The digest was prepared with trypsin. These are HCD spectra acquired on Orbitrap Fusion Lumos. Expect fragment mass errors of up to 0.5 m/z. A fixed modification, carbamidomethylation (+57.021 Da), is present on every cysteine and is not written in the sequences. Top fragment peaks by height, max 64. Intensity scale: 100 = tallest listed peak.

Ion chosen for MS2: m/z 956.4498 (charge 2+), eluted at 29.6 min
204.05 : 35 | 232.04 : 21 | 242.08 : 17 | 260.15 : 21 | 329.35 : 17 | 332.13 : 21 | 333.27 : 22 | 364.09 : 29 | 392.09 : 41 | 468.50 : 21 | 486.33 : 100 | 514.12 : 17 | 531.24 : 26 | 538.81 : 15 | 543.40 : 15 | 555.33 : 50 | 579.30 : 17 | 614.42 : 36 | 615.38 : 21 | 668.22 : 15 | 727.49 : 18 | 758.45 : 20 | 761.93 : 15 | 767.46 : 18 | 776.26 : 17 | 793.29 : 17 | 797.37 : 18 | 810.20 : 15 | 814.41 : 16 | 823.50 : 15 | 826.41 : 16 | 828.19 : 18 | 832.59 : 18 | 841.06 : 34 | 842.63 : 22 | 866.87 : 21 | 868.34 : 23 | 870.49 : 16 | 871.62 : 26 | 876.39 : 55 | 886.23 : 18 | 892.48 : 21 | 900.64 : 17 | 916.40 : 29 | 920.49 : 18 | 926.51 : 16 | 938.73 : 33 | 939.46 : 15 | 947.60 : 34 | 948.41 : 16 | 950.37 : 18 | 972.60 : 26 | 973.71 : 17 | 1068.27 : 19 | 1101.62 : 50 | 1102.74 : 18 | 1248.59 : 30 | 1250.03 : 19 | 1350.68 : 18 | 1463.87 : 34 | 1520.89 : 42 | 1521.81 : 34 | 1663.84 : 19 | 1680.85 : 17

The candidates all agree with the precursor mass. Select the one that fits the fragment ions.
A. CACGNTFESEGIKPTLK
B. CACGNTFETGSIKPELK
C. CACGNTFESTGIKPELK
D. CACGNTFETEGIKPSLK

Choice B (CACGNTFETGSIKPELK). Matched b and y ion counts: 15 for A, 18 for B, 16 for C and 14 for D.

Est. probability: 99%
Ion assignments: 204.05 (a2); 232.04 (b2); 242.08 (y2-H2O); 260.15 (y2); 364.09 (a3); 392.09 (b3); 486.33 (y4); 614.42 (y5); 727.49 (y6); 793.29 (b7-H2O); 814.41 (y7); 841.06 (y15++); 871.62 (y8); 876.39 (y16++); 947.60 (precursor-H2O++); 972.60 (y9); 973.71 (y9 13C); 1101.62 (y10); 1102.74 (y10 13C); 1248.59 (y11); 1463.87 (y13); 1520.89 (y14); 1521.81 (y14 13C); 1663.84 (y15-NH3); 1680.85 (y15)